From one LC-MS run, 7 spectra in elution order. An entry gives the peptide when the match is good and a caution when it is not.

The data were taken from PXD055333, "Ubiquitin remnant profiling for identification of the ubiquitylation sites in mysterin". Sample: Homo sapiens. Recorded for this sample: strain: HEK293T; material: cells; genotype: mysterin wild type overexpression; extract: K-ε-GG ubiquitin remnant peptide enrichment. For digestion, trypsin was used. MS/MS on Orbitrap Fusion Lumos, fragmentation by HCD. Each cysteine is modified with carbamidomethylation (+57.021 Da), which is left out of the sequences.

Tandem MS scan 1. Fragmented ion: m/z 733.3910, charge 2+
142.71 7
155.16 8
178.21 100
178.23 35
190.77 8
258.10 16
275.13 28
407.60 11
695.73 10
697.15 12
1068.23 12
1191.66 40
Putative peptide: HHPQVLSMK(gg)FK (low, 50%) or HHPQVLSMKFK(gg) (very low, 10%) or another sequence or form (low, 40%)
Localization is not certain.
Ions assigned (first sequence): 1191.66 = y9, 275.13 = b2

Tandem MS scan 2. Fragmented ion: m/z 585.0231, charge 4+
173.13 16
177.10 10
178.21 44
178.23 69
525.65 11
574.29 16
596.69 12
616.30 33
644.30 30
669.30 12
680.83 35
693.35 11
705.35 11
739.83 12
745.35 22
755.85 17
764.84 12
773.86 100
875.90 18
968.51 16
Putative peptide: K(gg)DTQGFGEESREPSTGDNIR (high, 90%)
Ions assigned: 773.86 = y14^2, 680.83 = y12^2, 616.30 = y11^2, 644.30 = b5, 745.35 = y13^2, 875.90 = y16^2, 574.29 = y5, 739.83 = b12^2

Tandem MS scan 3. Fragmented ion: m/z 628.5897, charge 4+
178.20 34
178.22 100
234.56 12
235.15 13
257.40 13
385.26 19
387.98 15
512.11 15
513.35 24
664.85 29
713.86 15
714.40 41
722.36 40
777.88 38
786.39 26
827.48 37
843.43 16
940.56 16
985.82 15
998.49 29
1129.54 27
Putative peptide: AGVK(gg)MILIQDGSQNTNVDKPLR (high, 90%)
Ions assigned: 714.40 = b6, 722.36 = y13^2, 777.88 = y14-17^2, 827.48 = b7, 664.85 = y12^2, 786.39 = y14^2, 513.35 = y4, 385.26 = y3, 940.56 = b8

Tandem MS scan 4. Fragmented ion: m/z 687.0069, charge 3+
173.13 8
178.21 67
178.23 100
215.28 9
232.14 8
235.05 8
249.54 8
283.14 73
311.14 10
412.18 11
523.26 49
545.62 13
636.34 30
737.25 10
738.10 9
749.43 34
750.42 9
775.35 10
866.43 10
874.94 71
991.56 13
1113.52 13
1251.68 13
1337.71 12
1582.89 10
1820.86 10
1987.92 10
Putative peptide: YFPGQESQMK(gg)LIYQGR (high, 90%)
Ions assigned: 283.14 = a2, 874.94 = y14^2, 523.26 = y4, 749.43 = y6, 636.34 = y5, 991.56 = y7, 1337.71 = y10, 866.43 = y14-17^2, 311.14 = b2, 232.14 = y2

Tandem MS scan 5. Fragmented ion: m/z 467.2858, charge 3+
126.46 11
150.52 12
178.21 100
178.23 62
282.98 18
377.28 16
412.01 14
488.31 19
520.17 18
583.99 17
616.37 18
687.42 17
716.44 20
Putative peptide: LK(gg)AFIPQLLSR (high, 90%)
Ions assigned: 488.31 = y4, 616.37 = y5, 687.42 = b5

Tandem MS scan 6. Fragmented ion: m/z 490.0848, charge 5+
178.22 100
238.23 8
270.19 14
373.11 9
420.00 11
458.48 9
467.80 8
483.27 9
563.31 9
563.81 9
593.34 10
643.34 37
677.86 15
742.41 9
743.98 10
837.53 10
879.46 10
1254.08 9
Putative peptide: IRPIK(gg)ASVITQVFHVPLEER (high, 90%)
Ions assigned: 643.34 = y5, 677.86 = y11^2, 270.19 = b2, 879.46 = y7, 563.81 = y9^2 13C, 563.31 = y9^2, 742.41 = y6

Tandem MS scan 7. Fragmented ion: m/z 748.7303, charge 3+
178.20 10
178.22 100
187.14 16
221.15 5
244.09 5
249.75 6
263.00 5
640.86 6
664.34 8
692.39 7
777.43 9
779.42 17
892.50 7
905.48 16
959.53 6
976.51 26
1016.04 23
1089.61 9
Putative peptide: QDINSLNK(gg)QIAQLQDFVR (high, 90%)
Ions assigned: 976.51 = y8, 905.48 = y7, 777.43 = y6, 1089.61 = y9, 664.34 = y5, 244.09 = b2